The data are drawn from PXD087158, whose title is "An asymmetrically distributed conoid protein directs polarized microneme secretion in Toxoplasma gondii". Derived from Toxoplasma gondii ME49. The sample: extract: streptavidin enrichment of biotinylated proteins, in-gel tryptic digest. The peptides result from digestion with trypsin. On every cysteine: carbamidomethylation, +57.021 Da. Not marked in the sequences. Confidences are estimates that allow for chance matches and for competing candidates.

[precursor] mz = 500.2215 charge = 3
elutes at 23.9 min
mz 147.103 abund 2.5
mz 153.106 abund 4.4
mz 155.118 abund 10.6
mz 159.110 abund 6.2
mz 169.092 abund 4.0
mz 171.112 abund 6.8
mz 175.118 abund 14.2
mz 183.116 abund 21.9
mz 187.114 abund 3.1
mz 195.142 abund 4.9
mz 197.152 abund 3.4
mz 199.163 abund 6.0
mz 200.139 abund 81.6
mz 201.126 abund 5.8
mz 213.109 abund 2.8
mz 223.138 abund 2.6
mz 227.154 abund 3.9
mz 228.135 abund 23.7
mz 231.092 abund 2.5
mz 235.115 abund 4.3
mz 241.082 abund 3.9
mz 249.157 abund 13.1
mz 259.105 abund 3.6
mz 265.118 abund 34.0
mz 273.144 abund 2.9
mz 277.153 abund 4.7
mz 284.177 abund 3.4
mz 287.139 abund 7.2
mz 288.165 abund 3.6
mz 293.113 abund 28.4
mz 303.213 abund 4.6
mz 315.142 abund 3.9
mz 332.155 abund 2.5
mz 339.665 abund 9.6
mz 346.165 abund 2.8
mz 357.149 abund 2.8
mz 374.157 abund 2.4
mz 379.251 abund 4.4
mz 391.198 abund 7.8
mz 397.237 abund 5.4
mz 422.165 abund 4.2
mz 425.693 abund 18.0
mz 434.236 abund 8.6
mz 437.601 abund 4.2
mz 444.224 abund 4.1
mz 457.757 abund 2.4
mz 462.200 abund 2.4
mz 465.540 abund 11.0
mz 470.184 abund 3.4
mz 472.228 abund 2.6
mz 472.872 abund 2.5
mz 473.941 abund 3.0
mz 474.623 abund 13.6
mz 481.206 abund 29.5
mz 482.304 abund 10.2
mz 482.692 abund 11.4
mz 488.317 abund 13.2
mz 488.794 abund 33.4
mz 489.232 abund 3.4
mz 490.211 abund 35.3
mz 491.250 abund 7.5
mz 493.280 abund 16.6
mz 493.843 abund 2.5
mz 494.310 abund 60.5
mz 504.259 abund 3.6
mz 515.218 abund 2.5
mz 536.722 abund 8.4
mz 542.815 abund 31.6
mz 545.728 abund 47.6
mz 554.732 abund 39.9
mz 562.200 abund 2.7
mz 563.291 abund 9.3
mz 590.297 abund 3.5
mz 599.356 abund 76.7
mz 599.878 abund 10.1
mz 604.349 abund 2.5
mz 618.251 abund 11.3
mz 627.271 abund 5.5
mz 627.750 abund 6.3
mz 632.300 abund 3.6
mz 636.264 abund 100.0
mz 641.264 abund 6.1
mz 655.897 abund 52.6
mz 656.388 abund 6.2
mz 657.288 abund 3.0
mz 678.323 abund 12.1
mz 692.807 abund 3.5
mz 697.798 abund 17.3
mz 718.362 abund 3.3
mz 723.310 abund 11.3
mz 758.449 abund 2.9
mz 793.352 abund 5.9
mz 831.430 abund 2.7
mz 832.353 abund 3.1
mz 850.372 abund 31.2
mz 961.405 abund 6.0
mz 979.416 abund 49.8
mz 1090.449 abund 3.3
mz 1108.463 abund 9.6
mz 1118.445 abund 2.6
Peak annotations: 175.118 y1, 200.139 a2, 228.135 b2, 265.118 internal YE-CO, 273.144 y4-H2O 2+, 277.153 internal LY, 293.113 internal YE, 303.213 y2, 339.665 y5 2+, 391.198 b3, 425.693 y7 2+, 481.206 y8-H2O 2+, 490.211 y8 2+, 545.728 y9-H2O 2+, 554.732 y9 2+, 627.750 y10-NH3 2+, 636.264 y10 2+, 678.323 y5, 692.807 y11 2+, 793.352 y6, 850.372 y7, 961.405 y8-H2O, 979.416 y8, 1090.449 y9-H2O, 1108.463 y9
Likeliest peptide: NLYEEGDDEMKR
Probability: 0.99
Alternatives: none in contention
Calculated monoisotopic mass: 1497.6406 Da
Error: +1.4 ppm
Protein match: SGS domain-containing protein (TGME49_305820, A0A125YLY5)
Precursor neutral mass: 1497.643 Da